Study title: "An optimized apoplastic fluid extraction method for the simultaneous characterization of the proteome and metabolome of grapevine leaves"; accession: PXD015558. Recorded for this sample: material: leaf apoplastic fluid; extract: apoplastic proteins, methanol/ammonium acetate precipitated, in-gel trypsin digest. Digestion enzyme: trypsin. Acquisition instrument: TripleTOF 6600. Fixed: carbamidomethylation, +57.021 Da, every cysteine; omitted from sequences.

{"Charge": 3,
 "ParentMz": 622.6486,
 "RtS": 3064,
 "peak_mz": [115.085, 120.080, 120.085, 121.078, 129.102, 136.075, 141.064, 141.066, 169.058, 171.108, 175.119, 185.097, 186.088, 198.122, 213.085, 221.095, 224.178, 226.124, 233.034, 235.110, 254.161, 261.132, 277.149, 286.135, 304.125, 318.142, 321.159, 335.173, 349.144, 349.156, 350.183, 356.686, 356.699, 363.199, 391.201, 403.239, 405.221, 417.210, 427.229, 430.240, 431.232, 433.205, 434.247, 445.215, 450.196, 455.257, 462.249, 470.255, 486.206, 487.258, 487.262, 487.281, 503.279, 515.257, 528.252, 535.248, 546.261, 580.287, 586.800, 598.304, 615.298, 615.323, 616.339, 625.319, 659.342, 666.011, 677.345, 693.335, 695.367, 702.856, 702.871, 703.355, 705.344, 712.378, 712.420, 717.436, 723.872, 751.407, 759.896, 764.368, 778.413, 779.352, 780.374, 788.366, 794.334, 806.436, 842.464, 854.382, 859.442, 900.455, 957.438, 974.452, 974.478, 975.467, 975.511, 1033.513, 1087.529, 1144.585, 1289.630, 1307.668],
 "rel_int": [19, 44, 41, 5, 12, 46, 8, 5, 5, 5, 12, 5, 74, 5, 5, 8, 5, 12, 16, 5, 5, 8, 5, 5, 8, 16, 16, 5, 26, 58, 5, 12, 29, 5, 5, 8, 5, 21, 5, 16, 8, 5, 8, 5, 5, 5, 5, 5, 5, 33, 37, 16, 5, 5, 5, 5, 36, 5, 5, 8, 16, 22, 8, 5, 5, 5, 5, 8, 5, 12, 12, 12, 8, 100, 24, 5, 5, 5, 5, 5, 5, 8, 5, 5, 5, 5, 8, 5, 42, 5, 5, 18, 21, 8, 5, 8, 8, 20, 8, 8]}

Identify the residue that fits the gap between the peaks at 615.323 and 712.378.
The observed gap, 97.055, agrees with the residue mass of proline (P), 97.053.

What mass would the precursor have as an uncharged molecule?
By the relation M = (m/z − 1.00728) × 3, M is 1864.924 Da.

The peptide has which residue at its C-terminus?
Arginine, written R.

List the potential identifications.
ANYLPYGIDFPQGPTGR 0.99

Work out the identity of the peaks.
y7	712.38
b2	186.09
b3	349.16
imm. Y	136.08
imm. F	120.08
y8	859.44
y5	487.26
internal PYGID	546.26
y6	615.32
y9	974.48
y11	1144.59
internal PYG	318.14
a3	321.16
y4	430.24
y1	175.12
y7²⁺	356.69
y13²⁺	702.86
y13²⁺ 13C	703.36
internal YG	221.10
internal LPYG	431.23
a4	434.25
y6-NH3	598.30
internal PYGIDF	693.34
b6-NH3	705.34
b7	779.35
y9 13C	975.47
y10	1087.53
y12-H2O	1289.63
y12	1307.67
b2-NH3	169.06
internal NYL	391.20
internal GIDF	433.21
b4-NH3	445.22
b4	462.25
y7-NH3	695.37
y9-NH3	957.44

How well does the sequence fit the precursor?
The theoretical value, m/z 622.6442, yields a relative error of +7.1 ppm.